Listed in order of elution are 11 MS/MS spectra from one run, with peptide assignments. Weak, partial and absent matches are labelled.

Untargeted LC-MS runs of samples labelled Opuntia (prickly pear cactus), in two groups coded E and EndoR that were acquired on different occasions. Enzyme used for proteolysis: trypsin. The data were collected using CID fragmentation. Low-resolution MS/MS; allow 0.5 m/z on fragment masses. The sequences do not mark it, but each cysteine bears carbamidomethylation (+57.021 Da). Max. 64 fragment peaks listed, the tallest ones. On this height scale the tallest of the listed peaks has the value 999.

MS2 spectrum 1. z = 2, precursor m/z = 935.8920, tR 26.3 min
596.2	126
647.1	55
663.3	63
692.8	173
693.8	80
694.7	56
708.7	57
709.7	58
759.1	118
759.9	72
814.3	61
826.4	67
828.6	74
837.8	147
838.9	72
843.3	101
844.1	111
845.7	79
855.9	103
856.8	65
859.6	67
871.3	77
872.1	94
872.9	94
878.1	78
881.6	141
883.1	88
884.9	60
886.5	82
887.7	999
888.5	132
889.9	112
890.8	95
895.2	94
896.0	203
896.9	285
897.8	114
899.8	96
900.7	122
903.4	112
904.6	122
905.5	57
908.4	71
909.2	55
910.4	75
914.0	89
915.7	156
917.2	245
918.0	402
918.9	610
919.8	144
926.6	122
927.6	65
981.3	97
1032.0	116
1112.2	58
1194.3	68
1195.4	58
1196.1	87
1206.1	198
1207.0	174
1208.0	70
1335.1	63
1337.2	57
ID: KN(deam)EYESSGSEYGSGYGR
Probability correct: 95%
Could also be: nothing close
Mass error: +2.2 ppm
Explained intensity: 17%
Explained peaks:
596.2: y6
647.1: b5-H2O
759.1: y7
759.9: y7 isotope
814.3: y15 2+
878.1: b8-H2O
896.0: b8
926.6: precursor-H2O 2+
1032.0: y10
1112.2: b10
1206.1: y12
1207.0: y12 isotope

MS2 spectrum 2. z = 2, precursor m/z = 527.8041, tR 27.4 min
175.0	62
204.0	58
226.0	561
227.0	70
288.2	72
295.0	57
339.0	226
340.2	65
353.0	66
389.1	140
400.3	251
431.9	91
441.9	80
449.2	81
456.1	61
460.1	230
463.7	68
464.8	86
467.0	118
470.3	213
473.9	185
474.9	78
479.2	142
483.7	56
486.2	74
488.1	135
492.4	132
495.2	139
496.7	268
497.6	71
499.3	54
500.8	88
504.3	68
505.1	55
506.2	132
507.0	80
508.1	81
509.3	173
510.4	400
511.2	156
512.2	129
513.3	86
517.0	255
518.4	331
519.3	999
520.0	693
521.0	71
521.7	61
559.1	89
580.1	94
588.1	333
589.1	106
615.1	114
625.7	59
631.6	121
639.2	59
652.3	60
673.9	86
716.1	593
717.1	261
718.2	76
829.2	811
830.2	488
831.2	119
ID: PQIQAQTLR
Probability correct: 99%
Could also be: nothing close
Mass error: +0.5 ppm
Explained intensity: 40%
Explained peaks:
175.0: y1
226.0: b2
288.2: y2
339.0: b3
389.1: y3
467.0: b4
479.2: y8 2+
517.0: y4
518.4: precursor-H2O 2+
588.1: y5
589.1: y5 isotope
716.1: y6
717.1: y6 isotope
829.2: y7
830.2: y7 isotope

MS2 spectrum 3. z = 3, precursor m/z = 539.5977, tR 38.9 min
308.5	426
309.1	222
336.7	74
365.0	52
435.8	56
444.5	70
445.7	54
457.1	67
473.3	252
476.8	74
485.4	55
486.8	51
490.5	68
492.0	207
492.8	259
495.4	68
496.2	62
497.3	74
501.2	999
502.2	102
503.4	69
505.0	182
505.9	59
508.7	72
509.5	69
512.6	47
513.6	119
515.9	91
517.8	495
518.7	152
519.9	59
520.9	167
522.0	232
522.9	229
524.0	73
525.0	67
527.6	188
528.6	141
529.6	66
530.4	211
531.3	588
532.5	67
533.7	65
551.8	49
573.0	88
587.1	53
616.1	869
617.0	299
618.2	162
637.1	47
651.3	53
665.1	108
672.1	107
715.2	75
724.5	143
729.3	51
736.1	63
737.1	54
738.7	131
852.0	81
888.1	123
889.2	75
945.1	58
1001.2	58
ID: EETNVVSELPESQR
Probability correct: 30%
Could also be: nothing close
Explained peaks:
308.5: y5 2+
444.5: b8 2+
473.3: y8 2+
501.2: b9 2+
513.6: y9-H2O 2+
573.0: b5
616.1: y5
617.0: y5 isotope
672.1: b6
729.3: y6
888.1: b8
889.2: b8 isotope
1001.2: b9

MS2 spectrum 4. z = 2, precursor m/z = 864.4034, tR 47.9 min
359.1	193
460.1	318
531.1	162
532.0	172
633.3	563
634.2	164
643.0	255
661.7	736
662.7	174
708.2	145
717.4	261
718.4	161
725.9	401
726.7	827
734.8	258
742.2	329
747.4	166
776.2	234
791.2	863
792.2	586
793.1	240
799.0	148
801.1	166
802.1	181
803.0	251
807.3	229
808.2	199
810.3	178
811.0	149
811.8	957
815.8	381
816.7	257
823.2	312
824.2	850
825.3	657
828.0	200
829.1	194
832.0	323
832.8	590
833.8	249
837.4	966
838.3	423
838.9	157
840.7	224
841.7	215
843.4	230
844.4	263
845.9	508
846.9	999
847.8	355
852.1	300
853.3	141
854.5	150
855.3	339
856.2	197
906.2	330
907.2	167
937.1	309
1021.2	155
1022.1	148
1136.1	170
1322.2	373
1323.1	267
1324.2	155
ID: LYEGPM(ox)DDPYATAIR
Probability correct: 98%
Could also be: nothing close
Mass error: +2.9 ppm
Explained intensity: 24%
Termini: one end was not made by the enzyme
Explained peaks:
359.1: y3
460.1: y4
531.1: y5
532.0: a5
633.3: y11 2+
661.7: y12 2+
726.7: y13 2+
791.2: y7
855.3: precursor-H2O 2+
906.2: y8
907.2: y8 isotope
937.1: b8
1021.2: y9

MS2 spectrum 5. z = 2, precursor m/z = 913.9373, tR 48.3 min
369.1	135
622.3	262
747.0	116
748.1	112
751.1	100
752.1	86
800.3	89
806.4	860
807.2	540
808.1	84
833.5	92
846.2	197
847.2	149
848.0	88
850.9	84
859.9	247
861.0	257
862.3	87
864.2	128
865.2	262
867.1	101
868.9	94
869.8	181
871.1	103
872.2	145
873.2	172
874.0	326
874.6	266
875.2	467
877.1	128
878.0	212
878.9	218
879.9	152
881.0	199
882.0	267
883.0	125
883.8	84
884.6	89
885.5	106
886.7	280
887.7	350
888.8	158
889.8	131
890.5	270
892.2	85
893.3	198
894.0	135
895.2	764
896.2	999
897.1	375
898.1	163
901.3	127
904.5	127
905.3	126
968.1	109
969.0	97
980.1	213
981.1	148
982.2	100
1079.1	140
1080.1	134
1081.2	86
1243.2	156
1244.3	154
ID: unknown

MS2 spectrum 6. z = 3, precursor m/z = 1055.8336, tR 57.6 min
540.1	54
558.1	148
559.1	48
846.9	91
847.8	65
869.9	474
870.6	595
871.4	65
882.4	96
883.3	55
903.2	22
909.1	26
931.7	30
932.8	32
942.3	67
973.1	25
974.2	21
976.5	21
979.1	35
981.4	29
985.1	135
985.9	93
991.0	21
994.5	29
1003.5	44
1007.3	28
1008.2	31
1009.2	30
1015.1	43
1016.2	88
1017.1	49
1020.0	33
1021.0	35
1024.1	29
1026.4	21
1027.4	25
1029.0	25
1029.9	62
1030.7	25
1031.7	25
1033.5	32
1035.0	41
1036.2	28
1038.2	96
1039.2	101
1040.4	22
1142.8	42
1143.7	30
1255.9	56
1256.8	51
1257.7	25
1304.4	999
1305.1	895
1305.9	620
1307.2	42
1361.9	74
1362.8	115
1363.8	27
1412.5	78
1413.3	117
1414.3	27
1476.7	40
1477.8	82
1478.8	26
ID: VIETDPPEYCVVAP(ox)DTEIFCEGEPVKR
Probability correct: 25%
Could also be: VIETDPPEYCVVAPDTEIFCEGEP(ox)VKR, probability 10%
Explained peaks for the leading candidate:
558.1: b5
559.1: b5 isotope
846.9: y14 2+
882.4: y15 2+
985.1: y25 3+
1304.4: y22 2+

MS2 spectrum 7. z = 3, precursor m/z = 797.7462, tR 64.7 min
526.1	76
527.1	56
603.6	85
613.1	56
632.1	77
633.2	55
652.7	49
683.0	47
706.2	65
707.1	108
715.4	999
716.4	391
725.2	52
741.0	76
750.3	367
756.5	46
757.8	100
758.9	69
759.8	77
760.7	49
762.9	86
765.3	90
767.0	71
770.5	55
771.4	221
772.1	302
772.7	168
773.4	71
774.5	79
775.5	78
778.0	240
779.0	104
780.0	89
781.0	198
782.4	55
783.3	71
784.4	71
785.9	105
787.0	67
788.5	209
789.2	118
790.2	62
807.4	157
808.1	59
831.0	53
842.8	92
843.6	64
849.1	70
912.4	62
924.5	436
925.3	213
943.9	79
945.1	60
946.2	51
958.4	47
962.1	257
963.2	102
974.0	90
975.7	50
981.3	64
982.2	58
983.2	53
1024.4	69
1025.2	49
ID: DDLTVYAAIPKPPSADYVNVSR
Probability correct: 85%
Could also be: nothing close
Mass error: +2.1 ppm
Explained intensity: 38%
Explained peaks:
707.1: b6
715.4: y13 2+
772.1: y14 2+
778.0: b7
779.0: b7 isotope
807.4: y15 2+
842.8: y16 2+
849.1: b8
924.5: y17 2+
962.1: b9
963.2: b9 isotope
974.0: y18 2+

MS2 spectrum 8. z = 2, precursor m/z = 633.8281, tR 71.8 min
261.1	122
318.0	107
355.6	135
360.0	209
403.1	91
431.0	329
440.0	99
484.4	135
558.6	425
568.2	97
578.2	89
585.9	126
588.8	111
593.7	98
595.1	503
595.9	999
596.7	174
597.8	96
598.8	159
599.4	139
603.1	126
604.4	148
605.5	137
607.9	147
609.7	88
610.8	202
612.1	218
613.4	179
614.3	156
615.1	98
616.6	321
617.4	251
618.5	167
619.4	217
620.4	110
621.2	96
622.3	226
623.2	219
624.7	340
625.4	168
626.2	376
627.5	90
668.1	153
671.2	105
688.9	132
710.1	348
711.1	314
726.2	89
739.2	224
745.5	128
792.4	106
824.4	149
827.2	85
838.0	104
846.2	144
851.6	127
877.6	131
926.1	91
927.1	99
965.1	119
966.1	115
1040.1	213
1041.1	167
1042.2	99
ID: ILDWADIVNAH
Probability correct: 35%
Could also be: nothing close
Explained peaks:
440.0: y4
624.7: precursor-H2O 2+
668.1: y6
739.2: y7
827.2: b7
926.1: b8
1040.1: y9 or b9

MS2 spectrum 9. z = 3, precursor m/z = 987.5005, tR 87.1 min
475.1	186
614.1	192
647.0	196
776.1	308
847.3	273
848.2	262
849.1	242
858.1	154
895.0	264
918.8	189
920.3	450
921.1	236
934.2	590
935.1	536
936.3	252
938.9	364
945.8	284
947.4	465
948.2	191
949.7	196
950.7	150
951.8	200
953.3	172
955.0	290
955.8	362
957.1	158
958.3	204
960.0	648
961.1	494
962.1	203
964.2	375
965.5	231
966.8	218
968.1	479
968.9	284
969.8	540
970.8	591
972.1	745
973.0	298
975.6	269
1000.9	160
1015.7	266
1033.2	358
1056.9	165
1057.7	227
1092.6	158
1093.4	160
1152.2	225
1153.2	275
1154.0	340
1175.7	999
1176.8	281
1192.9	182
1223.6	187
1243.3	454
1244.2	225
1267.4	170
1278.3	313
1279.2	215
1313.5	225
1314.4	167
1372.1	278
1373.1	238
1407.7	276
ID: P(ox)CLNISTNVNLDGVDTSAILAEATSAVAK
Probability correct: 30%
Could also be: nothing close
Explained peaks:
1000.9: b19 2+
1057.7: b20 2+
1093.4: b21 2+
1278.3: b25-H2O 2+
1372.1: b27 2+
1407.7: b28 2+

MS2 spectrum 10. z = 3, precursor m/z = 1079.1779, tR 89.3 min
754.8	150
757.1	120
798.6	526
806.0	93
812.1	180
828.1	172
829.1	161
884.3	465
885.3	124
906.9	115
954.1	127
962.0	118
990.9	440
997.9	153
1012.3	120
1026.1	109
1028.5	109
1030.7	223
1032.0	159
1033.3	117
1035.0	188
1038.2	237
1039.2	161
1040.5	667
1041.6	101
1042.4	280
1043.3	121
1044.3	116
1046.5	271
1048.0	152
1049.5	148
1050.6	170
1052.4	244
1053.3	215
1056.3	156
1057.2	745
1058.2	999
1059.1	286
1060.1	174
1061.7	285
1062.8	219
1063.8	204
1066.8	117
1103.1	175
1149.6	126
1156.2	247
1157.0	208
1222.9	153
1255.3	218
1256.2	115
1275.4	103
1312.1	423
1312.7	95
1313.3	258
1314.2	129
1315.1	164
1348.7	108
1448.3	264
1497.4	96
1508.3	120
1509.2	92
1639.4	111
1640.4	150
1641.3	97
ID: NVDN(deam)FFAENEQLAFSPGVVVPGIYYSDDK
Probability correct: 30%
Could also be: N(deam)VDNFFAENEQLAFSPGVVVPGIYYSDDK, probability 20%; NVDNFFAEN(deam)EQLAFSPGVVVPGIYYSDDK, probability 10%; NVDNFFAENEQ(deam)LAFSPGVVVPGIYYSDDK, probability 5%
Explained peaks for the leading candidate:
754.8: y14 2+
798.6: y15 2+
990.9: b18 2+
1040.5: b19 2+
1057.2: y9
1149.6: y21 2+
1156.2: y10
1157.0: y10 isotope
1255.3: y11
1256.2: y11 isotope
1640.4: b14
1641.3: b14 isotope

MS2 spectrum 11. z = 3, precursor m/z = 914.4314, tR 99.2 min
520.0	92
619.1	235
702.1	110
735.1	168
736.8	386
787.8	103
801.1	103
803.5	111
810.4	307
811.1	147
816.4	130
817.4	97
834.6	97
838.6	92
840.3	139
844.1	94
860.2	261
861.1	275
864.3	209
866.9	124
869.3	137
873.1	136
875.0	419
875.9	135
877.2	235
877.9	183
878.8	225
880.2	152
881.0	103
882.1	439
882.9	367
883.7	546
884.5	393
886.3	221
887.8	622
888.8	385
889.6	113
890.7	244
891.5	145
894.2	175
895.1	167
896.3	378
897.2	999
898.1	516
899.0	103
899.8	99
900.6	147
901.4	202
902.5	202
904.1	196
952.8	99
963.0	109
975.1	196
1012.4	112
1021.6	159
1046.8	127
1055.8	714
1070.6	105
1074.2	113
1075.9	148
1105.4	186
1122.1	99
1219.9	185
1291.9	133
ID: TTEFNPENILIEAFFDPVCP(ox)DTR
Probability correct: 20%
Could also be: TTEFNPENILIEAFFDP(ox)VCPDTR, probability 20%
Explained peaks for the leading candidate:
736.8: b13 2+
810.4: b14 2+
875.0: b15-H2O 2+
883.7: b15 2+